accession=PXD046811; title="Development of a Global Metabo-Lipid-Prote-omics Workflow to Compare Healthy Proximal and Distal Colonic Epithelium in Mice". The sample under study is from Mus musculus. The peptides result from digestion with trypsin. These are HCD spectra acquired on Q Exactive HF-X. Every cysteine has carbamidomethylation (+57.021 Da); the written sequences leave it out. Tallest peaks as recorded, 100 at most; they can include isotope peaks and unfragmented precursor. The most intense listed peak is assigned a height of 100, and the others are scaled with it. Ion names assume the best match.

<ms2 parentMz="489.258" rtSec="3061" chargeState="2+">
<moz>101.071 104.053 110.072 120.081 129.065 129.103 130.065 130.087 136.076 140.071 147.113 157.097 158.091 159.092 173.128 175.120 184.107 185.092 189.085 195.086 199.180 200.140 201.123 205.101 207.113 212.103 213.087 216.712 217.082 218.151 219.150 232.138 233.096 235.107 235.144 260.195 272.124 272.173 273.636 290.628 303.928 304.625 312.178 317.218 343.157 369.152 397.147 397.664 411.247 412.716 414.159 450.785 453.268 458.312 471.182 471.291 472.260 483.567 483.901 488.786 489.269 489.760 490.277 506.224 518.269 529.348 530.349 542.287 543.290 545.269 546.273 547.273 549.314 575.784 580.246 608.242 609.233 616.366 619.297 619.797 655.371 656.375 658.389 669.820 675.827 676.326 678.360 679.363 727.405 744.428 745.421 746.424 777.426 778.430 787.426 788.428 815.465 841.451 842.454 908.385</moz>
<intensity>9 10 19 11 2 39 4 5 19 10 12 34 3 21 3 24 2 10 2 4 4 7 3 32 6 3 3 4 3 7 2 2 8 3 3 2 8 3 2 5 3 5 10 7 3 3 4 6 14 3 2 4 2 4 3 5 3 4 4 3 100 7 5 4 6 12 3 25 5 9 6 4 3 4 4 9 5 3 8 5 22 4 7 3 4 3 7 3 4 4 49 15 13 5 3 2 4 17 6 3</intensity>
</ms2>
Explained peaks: 104.053 = imm(M) | 158.091 = y1-NH3 | 175.120 = y1 | 205.101 = a2 | 233.096 = b2 | 272.124 = int(EAA) | 458.312 = y4 | 529.348 = y5 | 530.349 = y5 isotope | 658.389 = y6 | 727.405 = y7-H2O | 745.421 = y7 | 746.424 = y7 isotope
Sequence: TMSEAALVR
How sure: 0.99
Other candidates: none
Mods: none
Monoisotopic mass: 976.5012 Da
Source protein: Ras association domain-containing protein 6 (Rassf6, Q80UQ2)
Protein's organism: Mus musculus
Observed mass: 976.501 Da
Order taken from the database: T1-M2, A6-V8
Probable second peptide in the scan: QTSDGHWLMVHR (3+), giving 312.178 = y2 | 411.247 = y3 | 542.287 = y4 | 655.371 = y5 | 841.451 = y6